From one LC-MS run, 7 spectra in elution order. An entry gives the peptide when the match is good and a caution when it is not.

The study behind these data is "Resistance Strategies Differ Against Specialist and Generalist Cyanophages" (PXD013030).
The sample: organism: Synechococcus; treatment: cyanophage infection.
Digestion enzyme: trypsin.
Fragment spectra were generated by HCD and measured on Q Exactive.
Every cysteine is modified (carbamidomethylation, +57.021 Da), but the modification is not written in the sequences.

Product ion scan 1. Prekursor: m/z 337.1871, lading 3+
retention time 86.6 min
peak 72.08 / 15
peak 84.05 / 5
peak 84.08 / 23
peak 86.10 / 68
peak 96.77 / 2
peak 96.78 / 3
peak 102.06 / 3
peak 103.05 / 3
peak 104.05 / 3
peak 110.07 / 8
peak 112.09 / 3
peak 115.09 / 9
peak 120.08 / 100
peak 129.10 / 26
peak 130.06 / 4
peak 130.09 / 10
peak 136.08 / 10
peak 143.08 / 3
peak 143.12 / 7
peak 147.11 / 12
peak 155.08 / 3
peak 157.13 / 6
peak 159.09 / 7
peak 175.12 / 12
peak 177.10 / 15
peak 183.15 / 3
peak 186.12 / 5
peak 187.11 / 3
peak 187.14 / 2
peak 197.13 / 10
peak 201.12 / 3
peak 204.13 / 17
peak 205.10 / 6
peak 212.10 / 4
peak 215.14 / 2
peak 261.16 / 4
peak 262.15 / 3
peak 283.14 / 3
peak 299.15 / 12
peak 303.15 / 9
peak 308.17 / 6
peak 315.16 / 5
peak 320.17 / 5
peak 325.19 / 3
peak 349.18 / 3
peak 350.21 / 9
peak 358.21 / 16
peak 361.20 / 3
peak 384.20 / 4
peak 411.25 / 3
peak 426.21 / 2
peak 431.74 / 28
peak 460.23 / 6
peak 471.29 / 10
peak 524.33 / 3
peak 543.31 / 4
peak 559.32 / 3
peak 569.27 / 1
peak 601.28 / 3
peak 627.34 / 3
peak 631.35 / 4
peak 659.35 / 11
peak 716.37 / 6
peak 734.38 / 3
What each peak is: [(120.08, "imm. F"), (86.10, "imm. L/I"), (129.10, "y(1)-18"), (84.08, "imm. K-17"), (204.13, "y(2)"), (72.08, "imm. V"), (147.11, "y(1)"), (130.09, "y(1)-17"), (84.05, "imm. Q-17"), (186.12, "y(2)-18"), (543.31, "b(5)"), (187.11, "y(2)-17"), (201.12, "b(2)")]
Proposed sequence: TVTQLFDGK as its M+1 isotope, 15%; or SPDSVLHVR, 10%
More than one peptide fits the precursor and some of the fragments.

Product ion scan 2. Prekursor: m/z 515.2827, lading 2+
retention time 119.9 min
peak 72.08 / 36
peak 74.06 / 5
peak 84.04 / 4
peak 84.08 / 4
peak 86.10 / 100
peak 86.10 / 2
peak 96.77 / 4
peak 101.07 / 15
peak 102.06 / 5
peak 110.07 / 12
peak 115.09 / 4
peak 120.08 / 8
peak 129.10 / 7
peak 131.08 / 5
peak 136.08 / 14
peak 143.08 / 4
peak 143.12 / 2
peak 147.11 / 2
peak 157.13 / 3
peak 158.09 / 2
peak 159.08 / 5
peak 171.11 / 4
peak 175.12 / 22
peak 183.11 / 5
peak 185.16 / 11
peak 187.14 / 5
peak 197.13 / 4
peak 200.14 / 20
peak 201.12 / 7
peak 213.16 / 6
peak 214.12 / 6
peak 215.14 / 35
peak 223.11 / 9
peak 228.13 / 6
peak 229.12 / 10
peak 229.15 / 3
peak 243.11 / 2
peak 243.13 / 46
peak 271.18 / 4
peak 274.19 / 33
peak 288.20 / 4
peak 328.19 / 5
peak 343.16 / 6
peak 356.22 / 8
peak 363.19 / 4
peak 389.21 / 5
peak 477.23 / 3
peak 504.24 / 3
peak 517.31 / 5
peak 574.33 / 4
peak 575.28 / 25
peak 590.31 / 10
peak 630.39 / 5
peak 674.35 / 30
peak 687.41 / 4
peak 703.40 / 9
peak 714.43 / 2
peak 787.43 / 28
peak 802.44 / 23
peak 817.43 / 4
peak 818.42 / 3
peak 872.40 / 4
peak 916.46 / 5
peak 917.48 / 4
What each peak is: [(86.10, "imm. L/I"), (243.13, "b(2)"), (72.08, "imm. V"), (215.14, "a(2)"), (274.19, "y(2)"), (674.35, "y(6)"), (787.43, "y(7)"), (575.28, "y(5)"), (175.12, "y(1)"), (185.16, "int. IV-28"), (356.22, "b(3)"), (213.16, "int. IV"), (389.21, "y(3)"), (102.06, "imm. E"), (84.04, "imm. E-18"), (171.11, "int. VA"), (504.24, "y(4)"), (158.09, "y(1)-17"), (143.12, "int. VA-28")]
Proposed sequence: LEIVADDVR, 99%
Matched intensity: 59% | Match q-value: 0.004 | Order not shown by the fragments: L1-E2

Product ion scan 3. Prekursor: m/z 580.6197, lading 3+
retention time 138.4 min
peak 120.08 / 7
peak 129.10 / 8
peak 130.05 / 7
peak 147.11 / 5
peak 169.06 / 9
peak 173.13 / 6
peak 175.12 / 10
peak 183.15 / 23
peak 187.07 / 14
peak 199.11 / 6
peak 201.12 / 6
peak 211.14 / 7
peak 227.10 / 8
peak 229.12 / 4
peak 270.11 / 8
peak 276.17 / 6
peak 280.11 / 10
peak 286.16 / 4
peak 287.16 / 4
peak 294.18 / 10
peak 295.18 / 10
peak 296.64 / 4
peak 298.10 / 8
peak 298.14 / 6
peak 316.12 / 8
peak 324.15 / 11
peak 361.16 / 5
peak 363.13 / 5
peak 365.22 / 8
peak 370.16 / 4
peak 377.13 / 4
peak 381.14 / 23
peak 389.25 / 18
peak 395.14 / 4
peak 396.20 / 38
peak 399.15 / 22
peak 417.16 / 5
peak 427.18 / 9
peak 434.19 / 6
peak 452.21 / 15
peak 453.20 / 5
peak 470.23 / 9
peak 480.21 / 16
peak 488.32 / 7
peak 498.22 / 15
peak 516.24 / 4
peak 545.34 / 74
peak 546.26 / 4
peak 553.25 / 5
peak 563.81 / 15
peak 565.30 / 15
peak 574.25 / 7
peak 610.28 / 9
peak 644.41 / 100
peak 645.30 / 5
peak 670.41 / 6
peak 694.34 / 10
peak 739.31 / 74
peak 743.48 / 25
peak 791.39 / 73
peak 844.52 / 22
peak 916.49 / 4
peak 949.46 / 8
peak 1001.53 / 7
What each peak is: no assignments
Proposed sequence: none found

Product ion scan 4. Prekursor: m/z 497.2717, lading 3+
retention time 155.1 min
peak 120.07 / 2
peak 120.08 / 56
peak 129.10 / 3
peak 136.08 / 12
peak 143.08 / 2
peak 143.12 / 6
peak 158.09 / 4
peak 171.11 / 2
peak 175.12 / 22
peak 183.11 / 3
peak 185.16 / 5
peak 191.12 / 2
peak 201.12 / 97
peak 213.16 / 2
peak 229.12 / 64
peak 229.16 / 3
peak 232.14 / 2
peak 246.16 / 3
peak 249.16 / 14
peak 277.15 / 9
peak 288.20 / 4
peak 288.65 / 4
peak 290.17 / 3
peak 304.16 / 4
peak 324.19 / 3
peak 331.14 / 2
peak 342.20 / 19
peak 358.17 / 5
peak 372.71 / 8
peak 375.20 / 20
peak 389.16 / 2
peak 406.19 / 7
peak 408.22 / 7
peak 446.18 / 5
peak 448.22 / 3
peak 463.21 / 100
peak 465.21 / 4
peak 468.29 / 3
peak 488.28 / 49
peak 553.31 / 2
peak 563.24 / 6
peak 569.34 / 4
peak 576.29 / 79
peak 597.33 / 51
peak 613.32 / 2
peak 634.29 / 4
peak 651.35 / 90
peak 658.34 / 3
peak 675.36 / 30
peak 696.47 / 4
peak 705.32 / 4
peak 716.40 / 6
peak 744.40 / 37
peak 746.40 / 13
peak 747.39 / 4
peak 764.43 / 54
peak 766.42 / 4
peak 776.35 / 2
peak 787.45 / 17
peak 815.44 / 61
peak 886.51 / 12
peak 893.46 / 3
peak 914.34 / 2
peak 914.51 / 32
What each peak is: [(463.21, "y(4)"), (576.29, "y(5)"), (815.44, "b(7)"), (120.08, "imm. F"), (597.33, "b(5)"), (744.40, "b(6)"), (914.51, "b(8)"), (675.36, "y(6)"), (175.12, "y(1)"), (787.45, "a(7)"), (746.40, "y(7)"), (886.51, "a(8)"), (372.71, "b(6)^2"), (408.22, "b(7)^2"), (406.19, "y(3)"), (716.40, "a(6)"), (143.12, "int. AV-28"), (446.18, "y(4)-17"), (185.16, "int. VL-28"), (288.65, "y(5)^2"), (569.34, "a(5)"), (158.09, "y(1)-17"), (290.17, "b(5)-18^2"), (658.34, "b(12)^2"), (246.16, "y(2)"), (468.29, "b(4)"), (171.11, "int. AV"), (389.16, "y(3)-17"), (331.14, "int. LGC"), (213.16, "int. VL")]
Proposed sequence: R(me)LPSEFAVLGCAR, 75%; or RLPSE(me)FAVLGCAR, 10%
Localization is not certain.

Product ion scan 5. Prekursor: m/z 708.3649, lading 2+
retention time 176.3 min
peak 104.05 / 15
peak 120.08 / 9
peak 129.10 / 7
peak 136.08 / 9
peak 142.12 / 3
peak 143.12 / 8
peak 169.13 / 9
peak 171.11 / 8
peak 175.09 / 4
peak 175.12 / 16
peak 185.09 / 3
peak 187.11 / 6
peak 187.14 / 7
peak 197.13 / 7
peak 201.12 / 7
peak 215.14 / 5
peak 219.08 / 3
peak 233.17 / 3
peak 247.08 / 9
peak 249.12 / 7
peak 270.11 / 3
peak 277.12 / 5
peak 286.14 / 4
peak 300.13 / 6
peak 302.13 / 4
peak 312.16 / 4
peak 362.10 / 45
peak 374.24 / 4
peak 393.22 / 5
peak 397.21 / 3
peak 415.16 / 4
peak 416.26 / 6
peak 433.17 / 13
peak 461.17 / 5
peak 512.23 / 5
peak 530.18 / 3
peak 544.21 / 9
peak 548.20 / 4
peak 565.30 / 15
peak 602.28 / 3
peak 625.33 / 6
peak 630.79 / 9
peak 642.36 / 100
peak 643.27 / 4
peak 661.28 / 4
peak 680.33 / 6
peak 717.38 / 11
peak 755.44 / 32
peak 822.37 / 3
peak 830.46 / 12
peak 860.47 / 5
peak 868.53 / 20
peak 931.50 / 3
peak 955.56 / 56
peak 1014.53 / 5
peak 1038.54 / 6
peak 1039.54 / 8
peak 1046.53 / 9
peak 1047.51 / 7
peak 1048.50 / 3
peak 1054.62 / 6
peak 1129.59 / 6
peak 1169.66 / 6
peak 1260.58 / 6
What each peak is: [(175.12, "y(1)"), (104.05, "imm. M"), (1046.53, "y(9)"), (416.26, "y(3)"), (860.47, "y(7)"), (931.50, "y(8)"), (270.11, "b(3)")]
Proposed sequence: GDPVDAMELAIQR as its M+1 isotope, 60%

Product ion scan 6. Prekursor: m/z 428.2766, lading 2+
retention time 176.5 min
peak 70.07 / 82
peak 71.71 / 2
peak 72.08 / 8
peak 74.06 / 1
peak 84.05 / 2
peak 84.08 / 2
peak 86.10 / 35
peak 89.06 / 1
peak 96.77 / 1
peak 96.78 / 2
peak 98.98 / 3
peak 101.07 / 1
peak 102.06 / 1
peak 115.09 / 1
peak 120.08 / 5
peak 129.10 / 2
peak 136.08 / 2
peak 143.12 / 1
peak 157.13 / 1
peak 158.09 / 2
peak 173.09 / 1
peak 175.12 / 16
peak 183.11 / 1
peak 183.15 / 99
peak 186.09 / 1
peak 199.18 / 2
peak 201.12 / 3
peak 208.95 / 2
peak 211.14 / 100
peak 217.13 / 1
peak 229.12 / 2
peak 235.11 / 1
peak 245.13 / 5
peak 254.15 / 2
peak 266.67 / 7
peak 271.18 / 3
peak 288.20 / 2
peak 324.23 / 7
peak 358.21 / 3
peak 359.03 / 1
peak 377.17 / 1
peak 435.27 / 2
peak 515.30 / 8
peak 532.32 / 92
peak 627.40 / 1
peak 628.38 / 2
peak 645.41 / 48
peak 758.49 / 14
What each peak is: [(211.14, "b(2)"), (183.15, "a(2)"), (532.32, "y(4)"), (70.07, "imm. P"), (645.41, "y(5)"), (86.10, "imm. L/I"), (175.12, "y(1)"), (758.49, "y(6)"), (515.30, "y(4)-17"), (324.23, "b(3)"), (266.67, "y(4)^2"), (120.08, "imm. F"), (245.13, "int. PF"), (358.21, "int. IPF"), (271.18, "y(2)-17"), (288.20, "y(2)"), (435.27, "y(3)"), (628.38, "y(5)-17"), (158.09, "y(1)-17"), (217.13, "int. PF-28")]
Proposed sequence: PIIPFIR, 99%
Matched intensity: 91% | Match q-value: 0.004 | Order not shown by the fragments: none

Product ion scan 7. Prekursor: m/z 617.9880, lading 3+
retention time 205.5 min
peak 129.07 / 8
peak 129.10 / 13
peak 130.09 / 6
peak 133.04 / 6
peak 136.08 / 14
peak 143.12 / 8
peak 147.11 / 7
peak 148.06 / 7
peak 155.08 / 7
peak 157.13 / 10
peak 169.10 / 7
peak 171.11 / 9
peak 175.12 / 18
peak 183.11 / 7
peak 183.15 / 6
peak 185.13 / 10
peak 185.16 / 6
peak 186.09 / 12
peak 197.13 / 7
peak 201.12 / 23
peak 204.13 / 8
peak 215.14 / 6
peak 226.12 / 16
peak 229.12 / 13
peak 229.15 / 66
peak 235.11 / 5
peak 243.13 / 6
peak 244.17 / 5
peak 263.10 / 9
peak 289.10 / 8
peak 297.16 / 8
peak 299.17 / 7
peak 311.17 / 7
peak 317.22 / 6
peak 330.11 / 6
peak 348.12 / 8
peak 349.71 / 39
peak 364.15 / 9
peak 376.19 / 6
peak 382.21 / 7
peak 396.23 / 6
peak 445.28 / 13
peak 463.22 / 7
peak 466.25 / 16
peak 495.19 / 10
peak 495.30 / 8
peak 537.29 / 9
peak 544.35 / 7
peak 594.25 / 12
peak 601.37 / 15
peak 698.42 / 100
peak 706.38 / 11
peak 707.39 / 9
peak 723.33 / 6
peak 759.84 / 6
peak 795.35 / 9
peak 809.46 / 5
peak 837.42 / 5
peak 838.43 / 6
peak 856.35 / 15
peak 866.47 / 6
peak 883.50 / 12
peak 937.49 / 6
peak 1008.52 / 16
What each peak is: [(698.42, "y(8)"), (349.71, "y(8)^2"), (601.37, "y(7)"), (445.28, "y(5)"), (129.10, "y(1)-18"), (883.50, "y(10)"), (594.25, "b(5)"), (495.19, "b(4)"), (364.15, "int. SEF"), (348.12, "b(3)"), (204.13, "y(2)"), (147.11, "y(1)"), (463.22, "int. SEFV"), (544.35, "y(6)"), (382.21, "int. QPGV"), (299.17, "int. IGQ"), (311.17, "int. PGVG"), (376.19, "int. EFV"), (317.22, "y(3)"), (866.47, "y(10)-17"), (130.09, "y(1)-17"), (396.23, "int. IGQP"), (330.11, "b(3)-18"), (809.46, "y(9)-17")]
Proposed sequence: MSEFVFNIGQPGVGALGK as its M+1 isotope, 65%; or MSEFVFN(deam)IGQPGVGALGK, 30%
The 1 Da shift has two readings: isotope or deamidation.